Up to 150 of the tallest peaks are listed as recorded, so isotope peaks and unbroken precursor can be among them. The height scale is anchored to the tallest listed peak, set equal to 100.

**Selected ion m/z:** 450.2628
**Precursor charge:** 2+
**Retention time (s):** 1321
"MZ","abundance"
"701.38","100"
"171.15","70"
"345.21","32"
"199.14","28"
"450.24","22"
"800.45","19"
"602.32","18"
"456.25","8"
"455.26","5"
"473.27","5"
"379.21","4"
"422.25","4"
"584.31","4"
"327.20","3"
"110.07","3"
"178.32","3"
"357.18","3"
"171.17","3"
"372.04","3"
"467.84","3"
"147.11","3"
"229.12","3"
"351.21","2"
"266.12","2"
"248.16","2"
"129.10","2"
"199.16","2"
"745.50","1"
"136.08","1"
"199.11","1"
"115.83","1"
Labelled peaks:
y_6	701.38
a_2	171.15
y_3	345.21
b_2	199.14
y_7	800.45
y_5	602.32
y_4-NH3	456.25
y_4-H2O	455.26
y_4	473.27
y_5-H2O	584.31
y_3-H2O	327.20
VEQ internal	357.18
y_1	147.11
VE internal	229.12
y_2	248.16
y_1-H2O	129.10
Sequence: VVVEQPTK
Match probability: 99%
Modified residues: none
Formula: C40H70N10O13
Calculated monoisotopic mass: 898.5124 Da
Precursor error: -1.5 ppm
Cleavages seen: 7 of 7
Order not shown by the fragments: none

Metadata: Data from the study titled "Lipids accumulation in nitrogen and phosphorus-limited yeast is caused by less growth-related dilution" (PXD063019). The study's record names Yarrowia lipolytica and Rhodotorula toruloides. The sample: strain: IFO0880; material: cells; method: label-free data-dependent acquisition, Orbitrap Fusion Lumos. The enzyme used for digestion was trypsin. Precursor fragmentation: HCD.